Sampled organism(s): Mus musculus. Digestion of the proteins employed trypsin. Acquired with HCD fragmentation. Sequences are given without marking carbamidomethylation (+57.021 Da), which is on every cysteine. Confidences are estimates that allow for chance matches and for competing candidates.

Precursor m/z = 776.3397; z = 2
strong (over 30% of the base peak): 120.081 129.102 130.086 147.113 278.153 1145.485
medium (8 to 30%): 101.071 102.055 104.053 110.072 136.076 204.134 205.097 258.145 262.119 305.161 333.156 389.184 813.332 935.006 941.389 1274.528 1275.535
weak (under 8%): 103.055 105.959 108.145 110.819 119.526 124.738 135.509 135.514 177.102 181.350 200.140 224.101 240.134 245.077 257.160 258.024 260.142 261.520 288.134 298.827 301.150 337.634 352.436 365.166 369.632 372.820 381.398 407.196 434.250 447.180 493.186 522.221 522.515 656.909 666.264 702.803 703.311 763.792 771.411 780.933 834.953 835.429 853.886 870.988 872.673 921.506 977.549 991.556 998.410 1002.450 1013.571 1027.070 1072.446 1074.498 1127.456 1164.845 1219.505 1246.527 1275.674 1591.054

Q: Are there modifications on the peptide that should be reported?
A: No.

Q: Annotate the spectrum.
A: 147.113 -> y1, 278.153 -> y2, 407.196 -> y3, 522.221 -> y4, 1072.446 -> y8, 702.803 -> y12 2+, 205.097 -> b2, 262.119 -> b3, 333.156 -> b4, 1145.485 -> b10, 1274.528 -> b11, 129.102 -> y1-H2O, 130.086 -> y1-NH3, 260.142 -> y2-H2O, 389.184 -> y3-H2O, 177.102 -> a2, 305.161 -> a4, 1246.527 -> a11, 245.077 -> internal DE, 102.055 -> imm E, 104.053 -> imm M, 120.081 -> imm F, 136.076 -> imm Y, 703.311 -> y12 2+ 13C, 1275.535 -> b11 13C

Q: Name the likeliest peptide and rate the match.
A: {"FGGAFCRYADEMK": "99%"}

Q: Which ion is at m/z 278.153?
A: The identity of the m/z 278.153 peak is y2: the last 2 residues (MK), charge 1+.